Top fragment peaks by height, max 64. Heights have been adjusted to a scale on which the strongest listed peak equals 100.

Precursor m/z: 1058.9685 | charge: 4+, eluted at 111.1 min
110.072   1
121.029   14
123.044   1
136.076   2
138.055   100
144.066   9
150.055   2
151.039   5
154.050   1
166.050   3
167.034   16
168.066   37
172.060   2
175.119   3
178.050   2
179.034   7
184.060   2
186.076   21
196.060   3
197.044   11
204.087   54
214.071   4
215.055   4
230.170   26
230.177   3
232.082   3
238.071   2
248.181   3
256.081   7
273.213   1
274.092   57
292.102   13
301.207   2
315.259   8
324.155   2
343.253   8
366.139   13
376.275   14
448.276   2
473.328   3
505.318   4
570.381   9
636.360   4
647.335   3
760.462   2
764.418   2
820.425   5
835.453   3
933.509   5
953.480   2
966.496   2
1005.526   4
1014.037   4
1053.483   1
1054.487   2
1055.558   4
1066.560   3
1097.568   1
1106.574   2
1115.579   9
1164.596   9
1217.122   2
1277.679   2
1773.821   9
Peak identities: [(138.06, "HexNAc fragment oxonium"), (144.07, "HexNAc fragment oxonium"), (168.07, "HexNAc-2H2O oxonium"), (186.08, "HexNAc-H2O oxonium"), (204.09, "HexNAc oxonium"), (230.17, "tag ion"), (273.21, "a1"), (274.09, "NeuAc-H2O oxonium"), (292.10, "NeuAc oxonium"), (301.21, "b1"), (366.14, "HexHexNAc oxonium"), (376.28, "y1"), (448.28, "b2"), (505.32, "y2"), (636.36, "y3"), (764.42, "y4"), (835.45, "y5"), (966.50, "y6"), (1014.04, "Y0 2+"), (1115.58, "Y1 2+"), (1164.60, "y8"), (1217.12, "Y2 2+"), (1277.68, "y9")]
Candidates, best first: {"(tmt)-AFN(HexNAc4Hex5NeuAc2)STLPTMAQMEK(tmt) via the M+1 peak": "good"}
Molecular formula: C167[13C]8H285N25[15N]2O87S2
Theoretical neutral mass: 4230.8358 Da
Intensity explained: 69%
Cleavages seen: 10 of 13
Source protein: CD44 antigen (CD44, P16070)
Residues: 55-68
Order not shown by the fragments: N3-T5, P7-T8

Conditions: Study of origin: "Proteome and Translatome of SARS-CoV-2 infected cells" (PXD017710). The analysed material came from Homo sapiens. The proteins had been digested by trypsin. The fragmentation method was HCD, and the measurements were made on Q Exactive HF.